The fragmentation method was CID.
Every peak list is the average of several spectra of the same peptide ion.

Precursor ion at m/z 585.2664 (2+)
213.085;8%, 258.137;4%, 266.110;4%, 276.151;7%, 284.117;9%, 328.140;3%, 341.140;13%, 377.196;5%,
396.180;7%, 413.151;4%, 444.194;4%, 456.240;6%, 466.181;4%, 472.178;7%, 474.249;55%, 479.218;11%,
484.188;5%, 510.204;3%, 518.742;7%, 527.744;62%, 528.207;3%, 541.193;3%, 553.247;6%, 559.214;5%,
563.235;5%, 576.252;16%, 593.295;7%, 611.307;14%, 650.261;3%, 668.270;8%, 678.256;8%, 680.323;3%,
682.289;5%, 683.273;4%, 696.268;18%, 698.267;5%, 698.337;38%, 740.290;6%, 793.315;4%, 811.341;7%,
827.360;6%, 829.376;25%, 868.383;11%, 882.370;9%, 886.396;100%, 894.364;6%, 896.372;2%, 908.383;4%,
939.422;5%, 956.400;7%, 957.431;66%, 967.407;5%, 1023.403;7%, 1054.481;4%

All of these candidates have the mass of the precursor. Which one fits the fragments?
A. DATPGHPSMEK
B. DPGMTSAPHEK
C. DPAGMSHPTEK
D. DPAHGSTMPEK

Best fit: C

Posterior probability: 0.99
Marked peaks: 886.396: y(8); 957.431: y(9); 527.744: y(10) 2+; 474.249: y(4); 698.337: y(6); 829.376: y(7); 696.268: b(7); 576.252: precursor-H2O 2+; 611.307: y(5); 341.140: b(4); 479.218: y(9) 2+; 868.383: y(8)-H2O; 284.117: b(3); 668.270: a(7); 213.085: b(2); 678.256: b(7)-H2O; 472.178: b(5); 1023.403: b(10); 593.295: y(5)-H2O; 276.151: y(2); 518.742: y(10)-H2O 2+; 456.240: y(4)-H2O; 894.364: b(9); 939.422: y(9)-H2O; 377.196: y(3); 559.214: b(6); 266.110: b(3)-H2O; 258.137: y(2)-H2O; 413.151: int. GMSH; 1054.481: y(10); 793.315: b(8); 680.323: y(6)-H2O; 328.140: int. PTE; 541.193: b(6)-H2O